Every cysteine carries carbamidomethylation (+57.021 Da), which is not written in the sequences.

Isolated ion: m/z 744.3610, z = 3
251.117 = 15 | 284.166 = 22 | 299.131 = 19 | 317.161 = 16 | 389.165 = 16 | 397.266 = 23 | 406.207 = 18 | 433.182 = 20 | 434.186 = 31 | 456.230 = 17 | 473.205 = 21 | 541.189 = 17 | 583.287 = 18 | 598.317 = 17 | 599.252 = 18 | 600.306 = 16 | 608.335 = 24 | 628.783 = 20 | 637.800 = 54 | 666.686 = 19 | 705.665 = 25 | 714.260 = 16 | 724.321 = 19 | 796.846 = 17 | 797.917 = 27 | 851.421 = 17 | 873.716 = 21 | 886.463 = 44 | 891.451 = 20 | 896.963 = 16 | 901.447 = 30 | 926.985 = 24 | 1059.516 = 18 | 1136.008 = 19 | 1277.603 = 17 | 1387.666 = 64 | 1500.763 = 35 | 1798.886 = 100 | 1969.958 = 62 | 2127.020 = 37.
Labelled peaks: 284.166 y2+ | 886.463 y7+ | 637.800 y11++ | 1387.666 y12+ | 1500.763 y13+ | 851.421 y15++ | 1798.886 y16+ | 1969.958 y18+ | 433.182 b4+ | 628.783 y11-H2O++ | 599.252 b6-H2O+
Peptide: NFGNPSNIIGTDDMMLNLHK (confidence 90%)
Chemical formula: C95H151N27O31S2 | Bonds covered: 8 of 19 | Protein match: Calcineurin-like phosphoesterase (SAMN05444388_102505, A0A1M5JGP1) | Species: Flavobacterium johnsoniae | Precursor neutral mass: 2230.061 Da | Order taken from the database: N1-F2, G3-N4, S6-N7, G10-D13, M14-L18, H19-K20

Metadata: Taxonomy: Flavobacterium johnsoniae. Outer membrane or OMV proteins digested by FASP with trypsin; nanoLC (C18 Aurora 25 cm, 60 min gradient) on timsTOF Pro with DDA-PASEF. Conditions of this sample: medium: CYE medium. Enzymatic digestion was performed using trypsin. Acquired on timsTOF Pro.